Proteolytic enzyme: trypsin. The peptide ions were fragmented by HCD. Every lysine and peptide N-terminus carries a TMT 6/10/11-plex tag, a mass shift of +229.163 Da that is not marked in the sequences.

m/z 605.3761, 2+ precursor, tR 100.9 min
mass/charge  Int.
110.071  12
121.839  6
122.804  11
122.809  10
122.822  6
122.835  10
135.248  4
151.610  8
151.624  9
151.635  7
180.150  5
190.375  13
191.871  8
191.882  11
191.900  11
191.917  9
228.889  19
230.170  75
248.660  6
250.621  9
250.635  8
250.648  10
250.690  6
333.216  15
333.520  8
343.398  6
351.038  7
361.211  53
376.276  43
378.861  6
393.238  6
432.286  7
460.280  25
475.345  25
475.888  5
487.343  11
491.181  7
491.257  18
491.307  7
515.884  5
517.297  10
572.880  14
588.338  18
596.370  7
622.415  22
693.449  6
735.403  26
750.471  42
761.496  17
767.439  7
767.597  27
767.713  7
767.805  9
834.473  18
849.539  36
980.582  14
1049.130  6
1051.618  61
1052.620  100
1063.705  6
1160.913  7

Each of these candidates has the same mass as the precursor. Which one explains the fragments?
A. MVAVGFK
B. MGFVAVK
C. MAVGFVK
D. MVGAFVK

D: MVGAFVK. b and y ion matches: 6 for A, 6 for B, 8 for C and 12 for D.

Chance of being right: 99%
Peak annotations:
376.276	y1
475.345	y2
622.415	y3
693.449	y4
750.471	y5
849.539	y6
361.211	b1
460.280	b2
517.297	b3
588.338	b4
735.403	b5
834.473	b6
333.216	a1
432.286	a2
596.370	precursor-H2O++
230.170	intact tag